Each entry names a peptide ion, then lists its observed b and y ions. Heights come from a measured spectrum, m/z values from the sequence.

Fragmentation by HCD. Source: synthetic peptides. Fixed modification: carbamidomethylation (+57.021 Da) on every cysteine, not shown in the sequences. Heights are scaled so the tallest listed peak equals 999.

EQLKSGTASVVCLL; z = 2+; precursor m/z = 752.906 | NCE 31
    [132.102, 130] <y1>
    [245.186, 779] <y2>
    [258.108, 490] <b2>
    [371.193, 190] <b3>
    [405.217, 999] <y3>
    [408.217, 50] <b8++>
    [451.733, 390] <b9++>
    [499.287, 70] <b4>
    [501.267, 539] <b10++>
    [504.285, 130] <y4>
    [550.801, 290] <b11++>
    [586.320, 80] <b5>
    [630.816, 90] <b12++>
    [643.341, 60] <b6>
    [687.358, 110] <b13++>
    [690.385, 40] <y6>
    [815.426, 150] <b8>
    [902.458, 450] <b9>
    [1001.526, 739] <b10>
    [1100.595, 809] <b11>
    [1134.619, 90] <y11>
    [1247.703, 100] <y12>
    [1260.625, 240] <b12>
    [1373.709, 30] <b13>

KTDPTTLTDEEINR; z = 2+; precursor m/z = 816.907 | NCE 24
    [175.119, 40] <y1>
    [230.150, 90] <b2>
    [289.162, 30] <y2>
    [345.177, 999] <b3>
    [402.246, 60] <y3>
    [531.289, 60] <y4>
    [543.277, 40] <b5>
    [644.325, 40] <b6>
    [644.823, 270] <y11++>
    [660.331, 180] <y5>
    [702.336, 120] <y12++>
    [752.860, 60] <y13++>
    [757.409, 90] <b7>
    [775.358, 70] <y6>
    [858.457, 30] <b8>
    [876.406, 210] <y7>
    [973.484, 140] <b9>
    [989.490, 130] <y8>
    [1090.537, 100] <y9>
    [1102.526, 40] <b10>
    [1191.585, 50] <y10>
    [1231.569, 40] <b11>
    [1288.638, 909] <y11>
    [1403.665, 150] <y12>
    [1504.713, 130] <y13>

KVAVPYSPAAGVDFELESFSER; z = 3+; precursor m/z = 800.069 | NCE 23
    [175.119, 272] <y1>
    [391.194, 363] <y3>
    [398.276, 999] <b4>
    [521.290, 182] <b11++>
    [538.262, 363] <y4>
    [570.824, 182] <b12++>
    [572.269, 91] <y9++>
    [625.294, 908] <y5>
    [628.338, 272] <b13++>
    [701.872, 182] <b14++>
    [745.424, 272] <b7>
    [754.337, 999] <y6>
    [766.393, 545] <b15++>
    [822.935, 272] <b16++>
    [827.391, 182] <y15++>
    [867.421, 908] <y7>
    [887.457, 182] <b17++>
    [913.514, 182] <b9>
    [984.551, 182] <b10>
    [996.463, 363] <y8>
    [1000.965, 363] <y18++>
    [1041.573, 363] <b11>
    [1140.641, 182] <b12>
    [1143.532, 272] <y9>
    [1255.668, 182] <b13>
    [1258.559, 363] <y10>

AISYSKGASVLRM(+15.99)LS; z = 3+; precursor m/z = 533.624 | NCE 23
    [106.050, 20] <y1>
    [185.128, 170] <b2>
    [272.160, 20] <b3>
    [522.270, 20] <y4>
    [582.824, 30] <y11++>
    [635.354, 40] <y5>
    [664.356, 70] <y12++>
    [690.869, 20] <b13++>
    [707.872, 999] <y13++>
    [747.411, 20] <b14++>
    [764.414, 10] <y14++>

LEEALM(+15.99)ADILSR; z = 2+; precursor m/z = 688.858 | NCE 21
    [175.119, 118] <y1>
    [243.134, 646] <b2>
    [262.151, 353] <y2>
    [372.177, 353] <b3>
    [375.235, 353] <y3>
    [443.214, 470] <b4>
    [467.755, 59] <y8++>
    [488.319, 176] <y4>
    [556.298, 411] <b5>
    [567.795, 646] <y10++>
    [603.346, 294] <y5>
    [632.316, 176] <y11++>
    [674.383, 705] <y6>
    [703.333, 294] <b6>
    [774.370, 176] <b7>
    [821.419, 999] <y7>
    [889.397, 118] <b8>
    [934.503, 588] <y8>
    [1002.481, 235] <b9>
    [1005.540, 470] <y9>
    [1115.565, 176] <b10>
    [1134.582, 529] <y10>

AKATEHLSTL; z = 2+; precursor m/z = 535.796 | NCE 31
    [132.102, 190] <y1>
    [200.139, 599] <b2>
    [233.150, 519] <y2>
    [271.176, 110] <b3>
    [319.666, 120] <b6++>
    [320.182, 130] <y3>
    [372.224, 40] <b4>
    [376.208, 140] <b7++>
    [419.725, 260] <b8++>
    [433.266, 40] <y4>
    [470.248, 270] <b9++>
    [500.277, 300] <y9++>
    [501.267, 60] <b5>
    [570.325, 160] <y5>
    [638.326, 300] <b6>
    [699.367, 90] <y6>
    [751.410, 340] <b7>
    [800.415, 200] <y7>
    [838.442, 270] <b8>
    [871.452, 999] <y8>
    [939.489, 70] <b9>

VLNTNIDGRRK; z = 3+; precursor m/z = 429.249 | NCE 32
    [147.113, 40] <y1>
    [213.160, 130] <b2>
    [258.672, 230] <y4++>
    [303.214, 30] <y2>
    [316.185, 200] <y5++>
    [372.727, 40] <y6++>
    [429.749, 250] <y7++>
    [480.273, 220] <y8++>
    [516.336, 170] <y4>
    [537.294, 999] <y9++>
    [593.836, 549] <y10++>
    [631.363, 60] <y5>

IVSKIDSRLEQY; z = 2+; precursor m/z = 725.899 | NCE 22
    [182.081, 60] <y1>
    [213.160, 160] <b2>
    [300.192, 60] <b3>
    [310.140, 210] <y2>
    [428.287, 70] <b4>
    [541.371, 160] <b5>
    [571.332, 70] <b10++>
    [576.306, 90] <y9++>
    [619.822, 999] <y10++>
    [635.362, 729] <b11++>
    [656.398, 250] <b6>
    [669.357, 220] <y11++>
    [795.400, 310] <y6>
    [899.531, 70] <b8>
    [910.427, 320] <y7>
    [1012.615, 60] <b9>
    [1023.511, 370] <y8>
    [1141.658, 160] <b10>
    [1151.605, 50] <y9>
    [1238.638, 300] <y10>

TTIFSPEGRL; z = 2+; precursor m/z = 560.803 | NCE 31
    [132.102, 20] <y1>
    [203.103, 230] <b2>
    [286.164, 40] <y5++>
    [316.187, 50] <b3>
    [329.680, 20] <y6++>
    [345.224, 90] <y3>
    [463.255, 20] <b4>
    [571.320, 420] <y5>
    [658.352, 639] <y6>
    [805.420, 999] <y7>
    [918.504, 330] <y8>

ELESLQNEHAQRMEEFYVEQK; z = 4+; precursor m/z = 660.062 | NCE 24
    [147.113, 30] <y1>
    [243.134, 110] <b2>
    [275.171, 60] <y2>
    [372.177, 20] <b3>
    [404.214, 20] <y3>
    [503.282, 40] <y4>
    [565.603, 20] <y13+++>
    [565.930, 20] <b14+++>
    [608.618, 30] <y14+++>
    [608.944, 20] <b15+++>
    [646.632, 230] <y15+++>
    [666.346, 30] <y5>
    [679.824, 10] <y10++>
    [689.318, 390] <y16+++>
    [727.013, 380] <y17+++>
    [743.853, 20] <y11++>
    [756.023, 999] <y18+++>
    [779.372, 60] <y12++>
    [788.358, 10] <b19+++>
    [799.038, 569] <y19+++>
    [813.414, 20] <y6>
    [836.732, 30] <y20+++>
    [847.901, 50] <y13++>
    [848.391, 50] <b14++>
    [912.423, 20] <y14++>
    [912.913, 20] <b15++>
    [969.444, 50] <y15++>
    [1033.473, 30] <y16++>

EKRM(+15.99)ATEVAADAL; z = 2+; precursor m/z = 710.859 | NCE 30
    [132.102, 90] <y1>
    [203.139, 160] <y2>
    [318.166, 50] <y3>
    [389.203, 40] <y4>
    [431.708, 80] <b7++>
    [460.240, 50] <y5>
    [481.242, 170] <b8++>
    [516.761, 300] <b9++>
    [552.279, 210] <b10++>
    [609.793, 999] <b11++>
    [632.318, 30] <b5>
    [645.311, 330] <b12++>
    [688.351, 40] <y7>
    [862.409, 120] <b7>
    [961.477, 170] <b8>
    [1032.514, 160] <b9>
    [1103.551, 90] <b10>
    [1218.578, 90] <b11>

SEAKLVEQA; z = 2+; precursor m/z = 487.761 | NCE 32
    [217.082, 999] <b2>
    [218.114, 190] <y2>
    [288.119, 160] <b3>
    [347.156, 40] <y3>
    [379.208, 60] <b7++>
    [416.214, 180] <b4>
    [529.298, 450] <b5>
    [628.366, 509] <b6>
    [687.404, 100] <y6>
    [757.409, 410] <b7>
    [758.441, 440] <y7>